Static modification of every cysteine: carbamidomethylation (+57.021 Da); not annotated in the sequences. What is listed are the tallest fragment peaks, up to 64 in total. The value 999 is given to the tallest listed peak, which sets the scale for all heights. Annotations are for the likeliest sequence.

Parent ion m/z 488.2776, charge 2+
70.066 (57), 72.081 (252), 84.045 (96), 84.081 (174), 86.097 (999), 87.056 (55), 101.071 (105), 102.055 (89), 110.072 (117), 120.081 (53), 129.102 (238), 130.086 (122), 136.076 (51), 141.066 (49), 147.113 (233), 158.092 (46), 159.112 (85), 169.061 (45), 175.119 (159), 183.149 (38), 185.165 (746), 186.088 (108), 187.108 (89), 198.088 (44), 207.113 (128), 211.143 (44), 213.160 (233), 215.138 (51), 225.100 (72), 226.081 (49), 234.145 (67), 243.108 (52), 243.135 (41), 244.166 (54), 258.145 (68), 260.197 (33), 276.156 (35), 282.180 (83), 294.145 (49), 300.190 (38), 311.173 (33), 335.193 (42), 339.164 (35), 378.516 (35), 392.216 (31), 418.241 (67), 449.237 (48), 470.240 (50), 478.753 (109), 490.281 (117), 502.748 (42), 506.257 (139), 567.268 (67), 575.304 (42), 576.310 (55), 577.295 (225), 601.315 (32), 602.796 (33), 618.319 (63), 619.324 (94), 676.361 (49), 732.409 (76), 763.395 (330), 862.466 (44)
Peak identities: y1 147.113, y2 234.145, y3 335.193, y4 392.216, y5 449.237, y6 506.257, y7 577.295, y8 676.361, y9 763.395, y10 862.466, b2 213.160, b3 300.190, y1-H2O 129.102, y1-NH3 130.086, b3-H2O 282.180, a2 185.165, int. VS-CO 159.112, int. AGG 186.088, int. VS 187.108, int. AGGG 243.108, int. SVA 258.145, imm(V) 72.081, imm(K-NH3) 84.081, imm(L/I) 86.097
Candidate: IVSVAGGGTSK (near certain)
Molecular formula: C41H74N12O15 | Intensity explained: 64% | Cleavages seen: 10 of 10 | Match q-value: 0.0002 | Source protein: TEP1-F (tep-1, Q7YTU0) | Residues: 878-888 | Protein's organism: Caenorhabditis elegans | Measured neutral mass: 974.541 Da | Order not fixed by the main ion series: none

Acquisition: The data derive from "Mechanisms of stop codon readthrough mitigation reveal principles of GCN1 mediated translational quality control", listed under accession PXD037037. Species in the dataset: Caenorhabditis elegans and Homo sapiens. Digest: trypsin. The instrument in this experiment was Q Exactive HF; ions were fragmented by HCD.